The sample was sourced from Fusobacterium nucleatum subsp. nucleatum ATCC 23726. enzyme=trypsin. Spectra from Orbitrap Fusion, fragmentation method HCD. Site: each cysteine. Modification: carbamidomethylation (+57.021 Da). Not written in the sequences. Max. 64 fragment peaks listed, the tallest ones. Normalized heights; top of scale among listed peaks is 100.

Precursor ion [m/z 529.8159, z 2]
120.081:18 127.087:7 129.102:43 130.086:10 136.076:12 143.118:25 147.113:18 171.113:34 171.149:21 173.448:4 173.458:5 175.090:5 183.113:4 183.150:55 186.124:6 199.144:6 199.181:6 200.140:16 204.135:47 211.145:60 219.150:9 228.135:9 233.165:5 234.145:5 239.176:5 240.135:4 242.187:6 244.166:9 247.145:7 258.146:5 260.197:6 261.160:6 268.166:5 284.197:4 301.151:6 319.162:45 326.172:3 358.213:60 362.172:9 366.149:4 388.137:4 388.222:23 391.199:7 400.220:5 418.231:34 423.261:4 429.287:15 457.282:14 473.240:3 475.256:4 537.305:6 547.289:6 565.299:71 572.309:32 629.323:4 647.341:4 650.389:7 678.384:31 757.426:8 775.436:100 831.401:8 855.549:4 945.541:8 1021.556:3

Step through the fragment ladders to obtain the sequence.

Precursor neutral mass is 1057.617 Da (m/z 529.8159, charge state 2+).

Series: y; read from: C-terminus; start: water plus a proton (19.018):
y1 147.113: +128.095 = K
y2 204.135: +57.022 = G
y3 319.162: +115.027 = D
y4 418.231: +99.069 = V
y5 565.299: +147.068 = F
y6 678.384: +113.085 = L/I
y7 775.436: +97.052 = P
y9 945.541: +170.105 = maybe A + V, or G + L/I; order not shown
MH+ - last y ion: 113.08 = L/I

b-ion ladder, read starting at the N-terminus, from a single proton (1.007):
b2 171.113: +170.106 = maybe A + V, or G + L/I; order not shown
b3 284.197: +113.084 = L/I

b 171.113 plus y 945.541 differs from the neutral mass plus two protons by 57.02 = G

The matched peptide reads IGIPLFVDGK and has a calculated mass of 1057.617 Da. Caveat: nothing in these steps tells L from I.

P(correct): 99%
Peak identities: F immonium (120.081); y1-H2O (129.102); y1-NH3 (130.086); a2 (143.118); y1 (147.113); b2 (171.113); int IP-CO (183.150); y2-H2O (186.124); y2 (204.135); int IP (211.145); int FV-CO (219.150); int LF-CO (233.165); int FV (247.145); int LF (261.160); int GIP (268.166); b3 (284.197); y3-H2O (301.151); y3 (319.162); int PLF (358.213); int FVD (362.172); y7++ (388.222); y4-H2O (400.220); y4 (418.231); int PLFV (457.282); int LFVD (475.256); y5-H2O (547.289); y5 (565.299); int PLFVD (572.309); y6 (678.384); y7-H2O (757.426); y7 (775.436); y9 (945.541)
Apparently also in the isolation window: VVLKEEEILNYLK/3 at m/z 530.64, with b2 (199.144); y2 (260.197); y3 (423.261); y4 (537.305); y5 (650.389); y8 (1021.556)